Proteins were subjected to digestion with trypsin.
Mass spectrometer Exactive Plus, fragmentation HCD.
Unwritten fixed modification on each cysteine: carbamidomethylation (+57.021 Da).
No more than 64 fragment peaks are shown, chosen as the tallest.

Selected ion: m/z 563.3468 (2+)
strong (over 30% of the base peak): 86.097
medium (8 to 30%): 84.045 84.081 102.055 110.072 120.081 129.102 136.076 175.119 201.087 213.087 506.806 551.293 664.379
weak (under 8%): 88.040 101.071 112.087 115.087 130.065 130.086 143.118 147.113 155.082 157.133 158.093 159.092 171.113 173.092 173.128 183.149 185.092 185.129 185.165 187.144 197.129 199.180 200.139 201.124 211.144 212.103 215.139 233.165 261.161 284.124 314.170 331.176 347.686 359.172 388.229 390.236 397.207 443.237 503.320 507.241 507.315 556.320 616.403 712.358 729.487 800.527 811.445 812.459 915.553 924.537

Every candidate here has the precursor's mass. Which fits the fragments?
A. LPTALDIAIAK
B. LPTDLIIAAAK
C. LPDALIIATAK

Answer: C
Counting the matched b and y ions gives 4 for A, 4 for B and 10 for C.

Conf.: almost certain
Assigned peaks: 84.081 [Imm-K-NH3] | 86.097 [Imm-L/I] | 88.040 [Imm-D] | 129.102 [y1-H2O+] | 130.086 [y1-NH3+] | 147.113 [y1+] | 183.149 [a2+] | 200.139 [y2-H2O+] | 201.124 [y2-NH3+] | 211.144 [b2+] | 284.124 [int PDA] | 390.236 [y4+] | 397.207 [b4+] | 503.320 [y5+] | 506.806 [y10++] | 616.403 [y6+] | 729.487 [y7+] | 800.527 [y8+] | 915.553 [y9+]